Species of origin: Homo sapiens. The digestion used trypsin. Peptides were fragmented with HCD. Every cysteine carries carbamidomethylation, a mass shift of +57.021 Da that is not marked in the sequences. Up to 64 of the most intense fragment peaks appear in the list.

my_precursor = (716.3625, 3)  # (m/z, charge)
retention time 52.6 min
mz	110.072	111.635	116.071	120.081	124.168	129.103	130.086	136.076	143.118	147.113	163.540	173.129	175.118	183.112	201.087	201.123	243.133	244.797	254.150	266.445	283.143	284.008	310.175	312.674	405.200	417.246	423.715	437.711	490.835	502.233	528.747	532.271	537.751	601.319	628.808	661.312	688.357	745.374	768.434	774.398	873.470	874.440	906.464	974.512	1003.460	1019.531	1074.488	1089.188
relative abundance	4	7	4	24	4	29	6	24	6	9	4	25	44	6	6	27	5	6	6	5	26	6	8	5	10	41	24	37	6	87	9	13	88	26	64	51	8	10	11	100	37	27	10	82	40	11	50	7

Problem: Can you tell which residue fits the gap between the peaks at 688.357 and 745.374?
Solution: Gap 57.017: glycine (G), residue mass 57.021.

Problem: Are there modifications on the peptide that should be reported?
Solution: Yes, modified as follows: cyclisation to pyroglutamate on the N-terminus.

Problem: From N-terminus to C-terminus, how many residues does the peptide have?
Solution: Peptide length = 19 residues.

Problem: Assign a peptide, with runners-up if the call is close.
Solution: [Gln->pyro-Glu]-QHRPVSGEEAVTVLEDLER - 0.99

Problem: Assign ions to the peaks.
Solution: 110.072 [Imm-H] | 173.129 [internal VT-CO] | 175.118 [y1] | 183.112 [internal VT-H2O] | 201.087 [internal EA] | 201.123 [internal VT] | 243.133 [internal LE] | 405.200 [b3] | 417.246 [y3] | 437.711 [b8 2+] | 502.233 [b9 2+] | 528.747 [b10-H2O 2+] | 532.271 [y4] | 537.751 [b10 2+] | 601.319 [b5] | 628.808 [b12-H2O 2+] | 661.312 [y5] | 688.357 [b6] | 745.374 [b7] | 774.398 [y6] | 873.470 [y7] | 974.512 [y8] | 1003.460 [b9] | 1074.488 [b10]

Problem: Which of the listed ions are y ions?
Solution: y1, y3, y4, y5, y6, y7 and y8.